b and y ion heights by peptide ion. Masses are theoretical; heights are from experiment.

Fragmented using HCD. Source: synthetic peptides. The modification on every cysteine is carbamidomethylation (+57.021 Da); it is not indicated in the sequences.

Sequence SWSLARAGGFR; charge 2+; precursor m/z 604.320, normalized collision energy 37
mz = 175.119; y = 100; ion = y1 | mz = 274.119; y = 100; ion = b2 | mz = 361.151; y = 40; ion = b3 | mz = 424.248; y = 10; ion = y8++
mz = 436.230; y = 20; ion = y4 | mz = 467.764; y = 20; ion = y9++ | mz = 507.267; y = 60; ion = y5 | mz = 560.804; y = 10; ion = y10++
mz = 701.373; y = 10; ion = b6 | mz = 886.453; y = 10; ion = b9 | mz = 1033.521; y = 20; ion = b10

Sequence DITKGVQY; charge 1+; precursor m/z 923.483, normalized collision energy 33
mz = 229.118; y = 51; ion = b2 | mz = 310.140; y = 14; ion = y2 | mz = 330.166; y = 34; ion = b3 | mz = 409.208; y = 2; ion = y3
mz = 458.261; y = 25; ion = b4 | mz = 466.230; y = 1; ion = y4 | mz = 515.282; y = 100; ion = b5 | mz = 594.325; y = 76; ion = y5
mz = 614.351; y = 88; ion = b6 | mz = 695.372; y = 36; ion = y6 | mz = 742.409; y = 22; ion = b7 | mz = 808.456; y = 4; ion = y7

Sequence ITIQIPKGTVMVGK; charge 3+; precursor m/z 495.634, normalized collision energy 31
mz = 147.113; y = 9; ion = y1 | mz = 152.105; y = 3; ion = y3++ | mz = 204.134; y = 28; ion = y2 | mz = 215.139; y = 33; ion = b2
mz = 303.203; y = 12; ion = y3 | mz = 410.241; y = 1; ion = y8++ | mz = 434.243; y = 7; ion = y4 | mz = 456.282; y = 6; ion = b4
mz = 458.768; y = 22; ion = y9++ | mz = 515.310; y = 13; ion = y10++ | mz = 533.312; y = 1; ion = y5 | mz = 579.339; y = 18; ion = y11++
mz = 634.359; y = 1; ion = y6 | mz = 635.881; y = 41; ion = y12++ | mz = 686.405; y = 77; ion = y13++ | mz = 691.381; y = 17; ion = y7
mz = 819.476; y = 7; ion = y8 | mz = 916.528; y = 100; ion = y9 | mz = 1029.613; y = 15; ion = y10 | mz = 1157.671; y = 4; ion = y11